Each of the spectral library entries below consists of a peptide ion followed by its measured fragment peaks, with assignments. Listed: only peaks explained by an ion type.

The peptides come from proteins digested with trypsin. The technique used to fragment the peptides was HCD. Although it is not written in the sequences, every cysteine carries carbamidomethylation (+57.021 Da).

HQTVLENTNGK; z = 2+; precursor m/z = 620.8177
<peaks>
(186.123 246) y2-H2O+
(204.134 510) y2+
(249.098 421) b2-NH3+
(266.125 1000) b2+
(419.225 198) y4+
(579.324 245) b5+
(611.813 417) p-H2O++
(612.307 552) p-NH3++
(662.310 269) y6+
(708.361 198) b6+
(775.392 203) y7+
(975.512 802) y9+
</peaks>
How sure: 99%

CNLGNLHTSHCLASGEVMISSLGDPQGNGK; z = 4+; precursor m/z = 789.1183
<peaks>
(173.128 102) internal-IS-CO
(187.071 34) internal-GE
(201.123 62) internal-IS
(204.134 110) y2+
(226.118 141) internal-PQ
(252.135 33) y5++
(258.054 32) b2-NH3+
(275.080 149) b2+
(283.140 58) internal-PQG
(286.140 34) internal-GEV
(300.658 85) y6++
(318.177 61) y3+
(373.171 28) internal-SGEV
(375.198 190) y4+
(388.164 31) b3+
(397.182 44) internal-PQGN
(486.231 33) y5-NH3+
(486.740 29) y10++
(583.281 88) y6-NH3+
(584.591 77) b16+++
(586.798 38) y12++
(600.309 776) y6+
(617.612 137) b17+++
(639.263 52) b11-NH3++
(647.775 82) b11++
(661.295 142) b18+++
(698.987 265) b19+++
(704.317 83) b12++
(715.334 157) y7+
(727.997 88) b20+++
(728.331 129) b20+++ 13C
(739.835 103) b13++
(755.330 57) y8-NH3+
(772.357 1000) y8+
(783.350 53) b14++
(784.616 52) p-H2O++++
(784.867 77) p-NH3++++
(802.857 44) b15-H2O++
(809.370 44) b7+
(811.862 50) b15++
(812.364 64) b15++ 13C
(813.711 58) b23+++
(867.872 81) b16-NH3++
(876.381 587) b16++
(885.440 184) y9+
(916.914 37) b17-H2O++
(917.404 87) b17-NH3++
(925.916 661) b17++
(972.473 163) y10+
(982.929 34) b18-NH3++
(991.435 571) b18++
(1047.979 112) b19++
(1059.506 289) y11+
(1091.498 45) b20++
(1126.006 90) b21-H2O++
(1126.506 189) b21-NH3++
(1134.510 42) b10+
(1172.592 52) y12+
(1277.578 37) b24++
</peaks>
How sure: 99%

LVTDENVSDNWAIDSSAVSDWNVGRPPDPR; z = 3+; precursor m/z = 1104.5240
<peaks>
(175.119 152) y1+
(185.164 105) a2+
(213.159 87) b2+
(217.081 25) internal-TD
(244.092 17) internal-EN
(245.076 10) internal-DE
(254.161 18) y2-H2O+
(255.145 45) y2-NH3+
(272.171 1000) y2+
(314.205 20) b3+
(316.148 12) internal-VTD
(343.159 13) internal-ENV
(346.124 22) internal-TDE
(359.118 27) internal-DEN
(411.222 16) b4-H2O+
(429.234 27) b4+
(460.166 35) internal-TDEN
(558.275 14) b5+
(581.300 24) y5+
(655.293 21) b6-NH3+
(672.315 24) b6+
(698.335 11) y12++
(754.361 20) b7-NH3+
(771.386 48) b7+
(870.425 21) y16++
(927.939 21) y17++
(984.480 22) y18++
(1019.999 26) y19++
(1033.810 24) y28+++
(1034.142 58) y28+++ 13C
(1098.519 45) p-H2O+++
(1113.032 23) y20++
(1170.054 33) y21++
(1193.613 15) y10+
(1227.576 28) y22++
(1271.088 146) y23++
(1320.623 39) y24++
(1377.641 39) y25++
(1520.703 47) b28++
(1550.200 33) y28++
(1554.698 20) b14-H2O+
</peaks>
How sure: 99%